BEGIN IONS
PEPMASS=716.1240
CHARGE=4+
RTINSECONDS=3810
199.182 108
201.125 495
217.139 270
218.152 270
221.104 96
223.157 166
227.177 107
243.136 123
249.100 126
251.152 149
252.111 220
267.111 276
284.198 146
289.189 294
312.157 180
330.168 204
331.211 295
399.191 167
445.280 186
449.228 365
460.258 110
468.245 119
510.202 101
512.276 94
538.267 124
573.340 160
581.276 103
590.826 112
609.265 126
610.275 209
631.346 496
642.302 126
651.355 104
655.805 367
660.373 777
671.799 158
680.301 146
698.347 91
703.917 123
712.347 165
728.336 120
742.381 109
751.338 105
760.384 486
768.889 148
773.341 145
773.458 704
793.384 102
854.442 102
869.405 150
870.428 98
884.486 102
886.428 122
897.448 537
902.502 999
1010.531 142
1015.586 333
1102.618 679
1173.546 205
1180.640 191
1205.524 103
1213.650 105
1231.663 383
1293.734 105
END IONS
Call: M[Oxidation]LNH[Oxidation]NYIGTEHILLGLIHEGEGVAAK
Confidence: 25%
Competing matches: M[Oxidation]LNHNYIGTEH[Oxidation]ILLGLIHEGEGVAAK 10%; anything else 65%
Observed mass: 2860.467 Da
Assigned peaks for the leading candidate: 897.448 is y9, 631.346 is y7, 201.125 is y2-NH3, 760.384 is y8, 449.228 is y9++, 289.189 is y3, 218.152 is y2, 1180.640 is y12, 445.280 is y5, 671.799 is b11++, 284.198 is LLG internal, 1010.531 is y10, 703.917 is y14++, 728.336 is b12++, 590.826 is y12++, 742.381 is y8-H2O, 1293.734 is y13, 1205.524 is b10, 884.486 is y17-H2O++

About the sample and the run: The material is from Mycolicibacterium smegmatis MC2 155. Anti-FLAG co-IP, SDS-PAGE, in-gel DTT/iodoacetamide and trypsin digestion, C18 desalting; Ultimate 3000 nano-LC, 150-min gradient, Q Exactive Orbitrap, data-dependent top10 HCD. Sample details: strain: MC2155; treatment: anti-FLAG co-immunoprecipitation. Proteolysis was carried out with trypsin. The data come from Q Exactive.